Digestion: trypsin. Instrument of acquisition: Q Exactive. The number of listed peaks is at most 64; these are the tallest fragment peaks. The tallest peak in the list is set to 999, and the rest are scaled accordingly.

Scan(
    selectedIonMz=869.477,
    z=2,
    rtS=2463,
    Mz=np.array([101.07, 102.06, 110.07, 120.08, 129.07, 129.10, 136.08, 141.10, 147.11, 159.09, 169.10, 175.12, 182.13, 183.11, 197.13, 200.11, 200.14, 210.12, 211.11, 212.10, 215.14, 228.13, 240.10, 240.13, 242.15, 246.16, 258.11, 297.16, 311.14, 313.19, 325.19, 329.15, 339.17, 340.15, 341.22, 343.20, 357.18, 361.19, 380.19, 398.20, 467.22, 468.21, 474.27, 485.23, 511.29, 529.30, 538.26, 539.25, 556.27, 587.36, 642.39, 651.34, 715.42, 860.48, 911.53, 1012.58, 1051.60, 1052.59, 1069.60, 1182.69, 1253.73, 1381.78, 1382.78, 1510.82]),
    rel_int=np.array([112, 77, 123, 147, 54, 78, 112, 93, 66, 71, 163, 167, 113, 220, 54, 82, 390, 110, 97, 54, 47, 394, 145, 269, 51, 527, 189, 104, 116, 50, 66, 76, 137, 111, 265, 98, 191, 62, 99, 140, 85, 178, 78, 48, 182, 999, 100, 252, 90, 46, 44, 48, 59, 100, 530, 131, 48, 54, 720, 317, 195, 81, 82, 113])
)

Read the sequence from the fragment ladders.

Neutral precursor mass: 1736.939 Da, from m/z 869.477 at charge 2+.

The y ladder begins at 19.018 (water plus a proton) and is read from the C-terminus:
y1 175.12: +156.10 = R
y2 246.16: +71.04 = A
y3 361.19: +115.03 = D
y4 474.27: +113.08 = L/I
y(n) 911.53: +437.26 = a gap of unknown composition
y(n) 1012.58: +101.05 = T
y(n) 1069.60: +57.02 = G
y(n) 1182.69: +113.09 = L/I
y(n) 1253.73: +71.04 = A
y(n) 1381.78: +128.05 = Q
y(n) 1510.82: +129.04 = E
From the final y ion to the full peptide (MH+): 227.13 = a gap, perhaps A + R, or L/I + N, or Q + V

b ladder, read from the N-terminal end, beginning with a proton (1.007):
b2 228.13: +227.12 = a gap, perhaps A + R, or L/I + N, or Q + V
b3 357.18: +129.05 = E
b4 485.23: +128.05 = Q
b5 556.27: +71.04 = A

So far the sequence reads (227.12 Da)EQALGT(437.26 Da)LDAR, with masses in place of the unread parts. Any L could be I.

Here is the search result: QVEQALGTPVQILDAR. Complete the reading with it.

- QV: calculated 227.127, observed 227.12
- PVQI: calculated 437.264, observed 437.26
Peptide mass: 1736.942 Da (calculated).

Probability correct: 99%
Marked peaks: 175.12 = y1, 246.16 = y2, 361.19 = y3, 474.27 = y4, 911.53 = y8, 1012.58 = y9, 1069.60 = y10, 1182.69 = y11, 1253.73 = y12, 1381.78 = y13, 1510.82 = y14, 228.13 = b2, 357.18 = b3, 485.23 = b4, 556.27 = b5, 1051.60 = y10-H2O, 210.12 = b2-H2O, 211.11 = b2-NH3, 339.17 = b3-H2O, 340.15 = b3-NH3, 468.21 = b4-NH3, 538.26 = b5-H2O, 539.25 = b5-NH3, 651.34 = b6-H2O, 101.07 = a1, 200.14 = a2, 860.48 = precursor-H2O^2, 197.13 = int PV, 200.11 = int QA, 240.10 = int EQ-H2O, 242.15 = int QI, 258.11 = int EQ, 311.14 = int EQA-H2O, 313.19 = int QAL, 325.19 = int PVQ, 329.15 = int EQA, 341.22 = int VQI, 343.20 = int ALGT, 102.06 = imm. E, 1382.78 = y13 iso1